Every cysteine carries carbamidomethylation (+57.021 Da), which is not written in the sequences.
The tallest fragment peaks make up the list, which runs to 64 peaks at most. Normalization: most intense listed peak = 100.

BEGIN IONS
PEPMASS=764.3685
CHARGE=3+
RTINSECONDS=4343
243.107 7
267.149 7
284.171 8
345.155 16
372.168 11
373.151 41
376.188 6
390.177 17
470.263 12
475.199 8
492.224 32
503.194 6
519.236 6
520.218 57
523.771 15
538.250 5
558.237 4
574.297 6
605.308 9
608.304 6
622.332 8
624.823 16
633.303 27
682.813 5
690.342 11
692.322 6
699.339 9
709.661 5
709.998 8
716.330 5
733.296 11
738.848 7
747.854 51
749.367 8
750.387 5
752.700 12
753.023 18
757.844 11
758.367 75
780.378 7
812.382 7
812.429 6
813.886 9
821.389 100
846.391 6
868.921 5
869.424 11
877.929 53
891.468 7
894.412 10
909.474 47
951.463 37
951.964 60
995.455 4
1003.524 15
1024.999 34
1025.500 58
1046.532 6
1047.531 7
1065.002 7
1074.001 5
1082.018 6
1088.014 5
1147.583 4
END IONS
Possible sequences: {"QNFFLFDMTTHPLNDSVHK": "secure"}
Chemical formula: C104H151N27O30S; Monoisotopic mass: 2290.0841 Da; Error: -0.2 ppm; Backbone bonds with an ion: 15 of 18; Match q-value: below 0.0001; Neutral mass: 2290.084 Da
Fragment matches:
* 243.107 = b2
* 267.149 = y2-NH3
* 284.171 = y2
* 372.168 = b3-H2O
* 373.151 = b3-NH3
* 376.188 = int. LFD
* 390.177 = b3
* 470.263 = y4
* 519.236 = b4-H2O
* 520.218 = b4-NH3
* 523.771 = y9++
* 574.297 = y10++
* 624.823 = y11++
* 633.303 = b5-NH3
* 682.813 = b11-H2O++
* 690.342 = y12++
* 699.339 = y6
* 738.848 = y13-H2O++
* 747.854 = y13++
* 758.367 = precursor-H2O+++
* 780.378 = b6-NH3
* 812.382 = y14-H2O++
* 812.429 = y7
* 821.389 = y14++
* 868.921 = y15-H2O++
* 869.424 = y15-NH3++
* 877.929 = y15++
* 891.468 = y8-H2O
* 894.412 = b7-H2O
* 909.474 = y8
* 951.463 = y16++
* 951.964 = y16++ M+1
* 995.455 = b17-H2O++
* 1024.999 = y17++
* 1025.500 = y17++ M+1
* 1046.532 = y9
* 1047.531 = y9 M+1
* 1082.018 = y18++
* 1147.583 = y10

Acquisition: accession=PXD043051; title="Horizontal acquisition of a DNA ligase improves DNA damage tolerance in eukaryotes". Sample species: Adineta vaga. Digestion of the proteins employed trypsin. Instrument used: timsTOF Pro.